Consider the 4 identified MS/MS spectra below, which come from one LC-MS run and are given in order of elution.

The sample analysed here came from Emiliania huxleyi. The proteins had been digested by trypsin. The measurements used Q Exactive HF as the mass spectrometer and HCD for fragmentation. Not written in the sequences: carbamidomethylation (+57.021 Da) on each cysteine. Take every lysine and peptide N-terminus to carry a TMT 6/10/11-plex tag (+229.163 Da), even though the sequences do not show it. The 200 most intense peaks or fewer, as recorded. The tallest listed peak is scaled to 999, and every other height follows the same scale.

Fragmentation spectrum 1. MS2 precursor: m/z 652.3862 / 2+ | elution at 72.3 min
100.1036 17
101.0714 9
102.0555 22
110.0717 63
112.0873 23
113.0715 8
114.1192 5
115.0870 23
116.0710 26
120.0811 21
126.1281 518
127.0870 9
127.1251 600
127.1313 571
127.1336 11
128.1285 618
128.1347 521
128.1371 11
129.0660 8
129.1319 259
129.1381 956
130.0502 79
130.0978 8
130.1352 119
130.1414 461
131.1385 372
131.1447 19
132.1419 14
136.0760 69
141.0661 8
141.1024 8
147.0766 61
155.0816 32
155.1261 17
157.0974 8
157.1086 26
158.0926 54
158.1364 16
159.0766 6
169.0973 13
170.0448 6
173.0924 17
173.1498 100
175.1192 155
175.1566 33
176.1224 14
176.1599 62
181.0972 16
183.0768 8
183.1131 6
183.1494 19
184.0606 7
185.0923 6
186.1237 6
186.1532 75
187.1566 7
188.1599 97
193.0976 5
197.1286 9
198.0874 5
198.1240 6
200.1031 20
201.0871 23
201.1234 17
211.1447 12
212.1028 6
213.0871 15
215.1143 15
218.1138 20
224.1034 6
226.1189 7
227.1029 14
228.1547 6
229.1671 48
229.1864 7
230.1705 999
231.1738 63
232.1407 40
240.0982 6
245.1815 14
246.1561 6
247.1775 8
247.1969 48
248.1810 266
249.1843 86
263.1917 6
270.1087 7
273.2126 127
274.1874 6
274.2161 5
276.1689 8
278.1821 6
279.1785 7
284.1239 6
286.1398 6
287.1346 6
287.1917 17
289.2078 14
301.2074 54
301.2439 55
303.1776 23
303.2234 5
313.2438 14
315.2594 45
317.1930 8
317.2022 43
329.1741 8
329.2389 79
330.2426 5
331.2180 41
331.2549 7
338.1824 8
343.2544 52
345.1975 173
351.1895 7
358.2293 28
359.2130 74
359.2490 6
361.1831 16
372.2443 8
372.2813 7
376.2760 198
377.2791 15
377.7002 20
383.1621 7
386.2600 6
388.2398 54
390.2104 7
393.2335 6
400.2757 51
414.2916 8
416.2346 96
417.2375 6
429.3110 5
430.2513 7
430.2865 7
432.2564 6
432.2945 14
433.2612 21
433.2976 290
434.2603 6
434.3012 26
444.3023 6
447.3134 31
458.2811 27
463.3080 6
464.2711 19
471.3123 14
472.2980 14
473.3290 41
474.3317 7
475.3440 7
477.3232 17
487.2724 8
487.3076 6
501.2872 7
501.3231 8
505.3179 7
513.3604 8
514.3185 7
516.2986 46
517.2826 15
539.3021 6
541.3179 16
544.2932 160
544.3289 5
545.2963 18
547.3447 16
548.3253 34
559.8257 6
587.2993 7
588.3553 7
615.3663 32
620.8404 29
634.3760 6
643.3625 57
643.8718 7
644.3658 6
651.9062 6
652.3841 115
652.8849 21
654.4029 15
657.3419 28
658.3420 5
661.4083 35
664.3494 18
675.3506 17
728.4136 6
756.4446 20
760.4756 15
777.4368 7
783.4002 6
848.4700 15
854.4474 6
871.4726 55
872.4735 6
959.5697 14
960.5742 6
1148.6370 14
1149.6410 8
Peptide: DAQVLDGK
Posterior probability: 99%
Mods: only the fixed ones
Annotated peaks: 230.1705 = intact tag | 129.1381 = tag reporter | 128.1285 = tag reporter | 127.1251 = tag reporter | 127.1313 = tag reporter | 128.1347 = tag reporter | 126.1281 = tag reporter | 130.1414 = tag reporter | 131.1385 = tag reporter | 433.2976 = y2 | 129.1319 = tag reporter | 376.2760 = y1 | 345.1975 = b1 | 544.2932 = b3 | 130.1352 = tag reporter | 652.3841 = p^2 | 416.2346 = b2 | 231.1738 = intact tag iso1 | 643.3625 = b4 | 871.4726 = b6 | 388.2398 = a2 | 516.2986 = a3 | 317.2022 = a1 | 661.4083 = y4 | 548.3253 = y3 | 615.3663 = a4 | 434.3012 = y2 iso1 | 652.8849 = p^2 iso1 | 756.4446 = b5 | 131.1447 = tag reporter | 545.2963 = b3 iso1 | 377.2791 = y1 iso1 | 760.4756 = y5 | 132.1419 = tag reporter iso1 | 959.5697 = y7 | 127.1336 = tag reporter | 128.1371 = tag reporter | 101.0714 = imm Q | 359.2490 = y1-NH3 | 286.1398 = internal LDG | 854.4474 = b6-NH3 | 644.3658 = b4 iso1 | 872.4735 = b6 iso1 | 417.2375 = b2 iso1 | 960.5742 = y7 iso1

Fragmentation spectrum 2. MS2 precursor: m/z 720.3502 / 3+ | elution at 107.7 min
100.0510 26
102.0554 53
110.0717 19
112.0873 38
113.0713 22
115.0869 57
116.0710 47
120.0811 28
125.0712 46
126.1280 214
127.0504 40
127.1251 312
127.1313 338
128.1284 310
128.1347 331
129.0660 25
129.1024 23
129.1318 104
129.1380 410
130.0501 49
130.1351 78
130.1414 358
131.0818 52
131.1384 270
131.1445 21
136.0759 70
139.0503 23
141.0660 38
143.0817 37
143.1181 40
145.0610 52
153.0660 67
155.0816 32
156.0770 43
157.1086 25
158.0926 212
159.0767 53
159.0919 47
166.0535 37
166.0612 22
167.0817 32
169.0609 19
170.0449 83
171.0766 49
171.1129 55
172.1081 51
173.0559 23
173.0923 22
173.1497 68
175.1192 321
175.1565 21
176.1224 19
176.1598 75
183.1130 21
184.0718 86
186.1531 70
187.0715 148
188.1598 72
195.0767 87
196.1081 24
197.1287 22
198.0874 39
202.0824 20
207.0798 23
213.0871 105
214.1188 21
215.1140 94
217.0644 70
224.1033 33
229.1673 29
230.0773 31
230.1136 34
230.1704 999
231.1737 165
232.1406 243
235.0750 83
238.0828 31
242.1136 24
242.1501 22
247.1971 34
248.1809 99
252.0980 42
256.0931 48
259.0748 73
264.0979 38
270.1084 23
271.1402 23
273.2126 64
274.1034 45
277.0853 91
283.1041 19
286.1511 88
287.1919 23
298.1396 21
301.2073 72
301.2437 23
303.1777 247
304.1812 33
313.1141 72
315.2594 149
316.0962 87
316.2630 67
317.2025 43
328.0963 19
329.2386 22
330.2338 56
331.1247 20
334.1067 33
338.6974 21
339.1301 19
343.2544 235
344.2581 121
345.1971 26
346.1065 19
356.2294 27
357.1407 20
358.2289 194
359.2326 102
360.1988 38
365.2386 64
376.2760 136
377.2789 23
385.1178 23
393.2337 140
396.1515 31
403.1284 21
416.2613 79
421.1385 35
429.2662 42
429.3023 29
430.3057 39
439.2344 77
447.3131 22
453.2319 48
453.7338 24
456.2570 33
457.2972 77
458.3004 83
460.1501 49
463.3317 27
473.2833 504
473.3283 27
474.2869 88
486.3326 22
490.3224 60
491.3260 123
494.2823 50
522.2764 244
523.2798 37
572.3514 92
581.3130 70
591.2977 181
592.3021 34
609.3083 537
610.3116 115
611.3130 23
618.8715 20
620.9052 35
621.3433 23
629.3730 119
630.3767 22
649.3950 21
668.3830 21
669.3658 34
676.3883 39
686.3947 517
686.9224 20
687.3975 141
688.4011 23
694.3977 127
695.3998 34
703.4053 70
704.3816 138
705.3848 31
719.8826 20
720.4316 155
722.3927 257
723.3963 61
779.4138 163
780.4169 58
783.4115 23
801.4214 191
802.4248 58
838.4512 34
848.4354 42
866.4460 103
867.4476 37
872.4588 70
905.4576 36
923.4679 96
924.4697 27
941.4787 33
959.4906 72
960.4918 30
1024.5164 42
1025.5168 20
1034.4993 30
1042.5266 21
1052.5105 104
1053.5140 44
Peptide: YESIGSGEM[+15.9949]SADGGVGLAGR as its M+1 isotope
Posterior probability: 99%
Mods: oxidation on M9
Annotated peaks: 230.1704 = intact tag | 609.3083 = b3 | 686.3947 = y8 | 473.2833 = y5 | 129.1380 = tag reporter | 130.1414 = tag reporter | 127.1313 = tag reporter | 128.1347 = tag reporter | 175.1192 = y1 | 127.1251 = tag reporter | 128.1284 = tag reporter | 131.1384 = tag reporter | 722.3927 = b4 | 303.1777 = y3 | 522.2764 = b2 | 232.1406 = y2 | 126.1280 = tag reporter | 158.0926 = y1-NH3 | 801.4214 = y9 | 591.2977 = b3-H2O | 231.1737 = intact tag iso1 | 779.4138 = b5 | 187.0715 = internal GE | 687.3975 = y8 iso1 | 393.2337 = b1 | 704.3816 = b4-H2O | 694.3977 = a4 | 629.3730 = y7 | 610.3116 = b3 iso1 | 129.1318 = tag reporter | 1052.5105 = b8 | 866.4460 = b6 | 923.4679 = b7 | 215.1140 = y2-NH3 | 572.3514 = y6 | 277.0853 = internal EM[+15.9949] | 474.2869 = y5 iso1 | 286.1511 = y3-NH3 | 316.0962 = internal GEM[+15.9949]-H2O | 184.0718 = internal GSG-H2O | 235.0750 = internal M[+15.9949]S | 416.2613 = y4 | 130.1351 = tag reporter | 259.0748 = internal EM[+15.9949]-H2O | 959.4906 = y11 | 581.3130 = a3 | 217.0644 = internal M[+15.9949]S-H2O | 136.0759 = imm Y | 872.4588 = y10 | 365.2386 = a1 | 723.3963 = b4 iso1 | 780.4169 = b5 iso1 | 802.4248 = y9 iso1 | 171.1129 = internal IG | 159.0767 = internal SA | 102.0554 = imm E | 131.0818 = internal SA-CO | 145.0610 = internal GS | 494.2823 = a2 | 256.0931 = internal SGE-H2O | 274.1034 = internal SGE | 1053.5140 = b8 iso1 | 848.4354 = b6-H2O | 1024.5164 = a8 | 127.0504 = internal GS-H2O | 143.1181 = internal IG-CO | 141.0660 = internal SA-H2O | 112.0873 = imm R-NH3 | 523.2798 = b2 iso1 | 867.4476 = b6 iso1 | 905.4576 = b7-H2O | 421.1385 = internal SGEM[+15.9949] | 695.3998 = a4 iso1 | 669.3658 = y8-NH3 | 838.4512 = a6 | 592.3021 = b3-H2O iso1 | 456.2570 = y5-NH3 | 304.1812 = y3 iso1 | 334.1067 = internal GEM[+15.9949] | 941.4787 = y11-H2O | 230.0773 = internal DGG | 705.3848 = b4-H2O iso1 | 1034.4993 = b8-H2O | 960.4918 = y11 iso1 | 924.4697 = b7 iso1 | 157.1086 = y1-H2O | 129.0660 = internal AG | 611.3130 = b3 iso2 | 688.4011 = y8 iso2 | 783.4115 = y9-H2O | 207.0798 = internal M[+15.9949]S-CO | 173.0559 = internal DG | 271.1402 = internal GGVG | 630.3767 = y7 iso1 | 242.1501 = internal GLA | 214.1188 = internal GGV | 1042.5266 = y12-CH4SO | 131.1445 = tag reporter | 1025.5168 = a8 iso1 | 331.1247 = internal GSGE | 202.0824 = internal GSG | 169.0609 = internal GE-H2O | 176.1224 = y1 iso1

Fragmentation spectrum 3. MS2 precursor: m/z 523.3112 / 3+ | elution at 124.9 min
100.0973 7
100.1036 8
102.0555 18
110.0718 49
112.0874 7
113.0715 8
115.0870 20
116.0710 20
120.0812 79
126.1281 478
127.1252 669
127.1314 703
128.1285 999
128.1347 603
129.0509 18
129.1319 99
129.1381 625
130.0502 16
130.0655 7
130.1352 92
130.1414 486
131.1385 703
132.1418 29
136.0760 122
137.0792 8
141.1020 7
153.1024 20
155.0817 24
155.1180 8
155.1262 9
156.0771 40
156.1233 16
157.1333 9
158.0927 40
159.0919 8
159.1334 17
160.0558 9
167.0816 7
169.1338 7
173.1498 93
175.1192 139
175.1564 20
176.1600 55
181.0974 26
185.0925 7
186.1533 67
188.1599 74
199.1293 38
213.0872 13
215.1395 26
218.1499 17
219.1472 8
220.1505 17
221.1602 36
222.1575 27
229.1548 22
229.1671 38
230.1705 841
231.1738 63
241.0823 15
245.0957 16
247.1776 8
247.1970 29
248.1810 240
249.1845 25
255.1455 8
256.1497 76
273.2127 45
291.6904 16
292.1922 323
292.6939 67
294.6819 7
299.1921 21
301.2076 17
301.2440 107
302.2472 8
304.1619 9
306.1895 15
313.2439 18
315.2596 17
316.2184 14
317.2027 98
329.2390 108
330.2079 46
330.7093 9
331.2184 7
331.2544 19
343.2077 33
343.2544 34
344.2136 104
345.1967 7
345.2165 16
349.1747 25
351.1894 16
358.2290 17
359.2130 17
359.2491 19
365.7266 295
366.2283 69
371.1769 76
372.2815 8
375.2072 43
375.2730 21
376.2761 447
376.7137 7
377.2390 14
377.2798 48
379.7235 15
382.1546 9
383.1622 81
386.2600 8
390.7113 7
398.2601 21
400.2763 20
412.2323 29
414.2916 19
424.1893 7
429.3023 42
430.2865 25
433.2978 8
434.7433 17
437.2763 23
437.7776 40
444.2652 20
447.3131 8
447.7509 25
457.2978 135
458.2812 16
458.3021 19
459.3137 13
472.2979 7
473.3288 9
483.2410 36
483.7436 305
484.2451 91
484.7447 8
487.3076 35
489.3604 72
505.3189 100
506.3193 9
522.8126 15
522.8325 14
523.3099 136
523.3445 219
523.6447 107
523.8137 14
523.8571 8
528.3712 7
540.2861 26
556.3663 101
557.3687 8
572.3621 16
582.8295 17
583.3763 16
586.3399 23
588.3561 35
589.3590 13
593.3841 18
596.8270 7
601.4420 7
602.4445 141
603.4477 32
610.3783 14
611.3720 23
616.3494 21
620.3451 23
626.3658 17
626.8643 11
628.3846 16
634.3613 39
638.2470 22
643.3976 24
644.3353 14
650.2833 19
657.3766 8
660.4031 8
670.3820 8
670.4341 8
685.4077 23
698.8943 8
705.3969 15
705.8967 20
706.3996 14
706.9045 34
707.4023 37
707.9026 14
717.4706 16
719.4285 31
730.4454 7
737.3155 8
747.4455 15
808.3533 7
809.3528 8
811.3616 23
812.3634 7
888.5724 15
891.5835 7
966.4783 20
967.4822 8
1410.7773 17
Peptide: NLVYVPM[+15.9949]EK as its M+1 isotope
Posterior probability: 90%
Mods: oxidation on M7
Annotated peaks: 128.1285 = tag reporter | 230.1705 = intact tag | 127.1314 = tag reporter | 131.1385 = tag reporter | 127.1252 = tag reporter | 129.1381 = tag reporter | 128.1347 = tag reporter | 130.1414 = tag reporter | 126.1281 = tag reporter | 376.2761 = y1 | 457.2978 = b2 | 136.0760 = imm Y | 344.2136 = b1 | 556.3663 = b3 | 505.3189 = y2 | 129.1319 = tag reporter | 130.1352 = tag reporter | 231.1738 = intact tag iso1 | 377.2798 = y1 iso1 | 375.2072 = y4^2 | 429.3023 = a2 | 588.3561 = y3-CH4SO | 487.3076 = y2-H2O | 343.2077 = y4-CH4SO^2 | 719.4285 = b4 | 132.1418 = tag reporter iso1 | 685.4077 = y4-CH4SO | 359.2491 = y1-NH3 | 458.3021 = b2 iso1 | 102.0555 = imm E | 345.2165 = b1 iso1 | 316.2184 = a1 | 589.3590 = y3-CH4SO iso1 | 506.3193 = y2 iso1 | 557.3687 = b3 iso1 | 137.0792 = imm Y iso1 | 528.3712 = a3

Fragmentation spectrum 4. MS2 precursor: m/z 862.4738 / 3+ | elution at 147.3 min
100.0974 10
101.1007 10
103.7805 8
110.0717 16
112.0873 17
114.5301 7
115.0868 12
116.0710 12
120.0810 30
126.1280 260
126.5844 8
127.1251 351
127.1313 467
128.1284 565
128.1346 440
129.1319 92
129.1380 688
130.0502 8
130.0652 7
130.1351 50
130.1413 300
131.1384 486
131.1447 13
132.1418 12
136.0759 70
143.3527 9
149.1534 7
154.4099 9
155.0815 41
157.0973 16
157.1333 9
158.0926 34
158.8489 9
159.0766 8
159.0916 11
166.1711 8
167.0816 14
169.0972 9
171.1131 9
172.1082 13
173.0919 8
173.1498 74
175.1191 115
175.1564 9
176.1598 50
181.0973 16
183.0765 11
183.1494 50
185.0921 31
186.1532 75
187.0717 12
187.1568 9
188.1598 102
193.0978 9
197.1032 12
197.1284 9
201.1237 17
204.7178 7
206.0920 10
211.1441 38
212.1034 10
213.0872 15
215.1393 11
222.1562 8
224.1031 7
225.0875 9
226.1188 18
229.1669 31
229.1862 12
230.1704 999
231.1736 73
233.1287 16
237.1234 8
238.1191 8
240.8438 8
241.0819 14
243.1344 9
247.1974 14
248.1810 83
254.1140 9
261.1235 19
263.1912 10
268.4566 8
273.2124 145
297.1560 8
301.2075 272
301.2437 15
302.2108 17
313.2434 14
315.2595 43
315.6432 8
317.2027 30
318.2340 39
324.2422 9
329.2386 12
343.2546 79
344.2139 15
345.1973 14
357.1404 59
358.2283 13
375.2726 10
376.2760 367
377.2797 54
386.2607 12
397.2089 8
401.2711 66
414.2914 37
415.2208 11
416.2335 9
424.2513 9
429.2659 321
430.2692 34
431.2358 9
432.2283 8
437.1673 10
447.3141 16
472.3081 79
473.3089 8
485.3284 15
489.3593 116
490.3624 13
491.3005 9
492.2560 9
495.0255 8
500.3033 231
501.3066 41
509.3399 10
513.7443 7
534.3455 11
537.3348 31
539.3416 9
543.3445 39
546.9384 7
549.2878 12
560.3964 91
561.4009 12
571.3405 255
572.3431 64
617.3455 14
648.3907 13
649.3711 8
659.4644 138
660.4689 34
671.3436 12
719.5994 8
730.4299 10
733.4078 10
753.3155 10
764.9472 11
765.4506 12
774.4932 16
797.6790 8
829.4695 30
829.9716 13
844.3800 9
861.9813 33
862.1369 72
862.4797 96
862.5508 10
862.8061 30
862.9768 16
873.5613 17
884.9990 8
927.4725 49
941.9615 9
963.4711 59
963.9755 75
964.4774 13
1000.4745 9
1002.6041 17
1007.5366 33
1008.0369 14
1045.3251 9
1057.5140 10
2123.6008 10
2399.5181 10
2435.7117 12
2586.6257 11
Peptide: AQAAPGSDEAGRIEEVDVALK as its M+1 isotope
Posterior probability: 99%
Mods: only the fixed ones
Annotated peaks: 230.1704 = intact tag | 129.1380 = tag reporter | 128.1284 = tag reporter | 131.1384 = tag reporter | 127.1313 = tag reporter | 128.1346 = tag reporter | 376.2760 = y1 | 127.1251 = tag reporter | 429.2659 = b2 | 130.1413 = tag reporter | 301.2075 = b1 | 126.1280 = tag reporter | 571.3405 = b4 | 500.3033 = b3 | 273.2124 = a1 | 659.4644 = y4 | 489.3593 = y2 | 129.1319 = tag reporter | 560.3964 = y3 | 472.3081 = a3 | 963.9755 = b17^2 iso1 | 231.1736 = intact tag iso1 | 862.1369 = p^3 | 401.2711 = a2 | 572.3431 = b4 iso1 | 357.1404 = internal PGSD | 963.4711 = b17^2 | 377.2797 = y1 iso1 | 130.1351 = tag reporter | 927.4725 = b8 | 501.3066 = b3 iso1 | 155.0815 = internal PG | 543.3445 = a4 | 660.4689 = y4 iso1 | 430.2692 = b2 iso1 | 1007.5366 = y17^2 | 829.4695 = y13^2 | 226.1188 = internal APG | 1002.6041 = y7 | 112.0873 = imm R-NH3 | 302.2108 = b1 iso1 | 873.5613 = y6 | 774.4932 = y5 | 1008.0369 = y17^2 iso1 | 964.4774 = b17^2 iso2 | 490.3624 = y2 iso1 | 131.1447 = tag reporter | 829.9716 = y13^2 iso1 | 765.4506 = y12^2 iso1 | 132.1418 = tag reporter iso1 | 561.4009 = y3 iso1 | 764.9472 = y12^2 | 215.1393 = internal IE-CO | 243.1344 = internal IE | 171.1131 = internal VA | 169.0972 = internal AP | 297.1560 = internal AAPG | 473.3089 = a3 iso1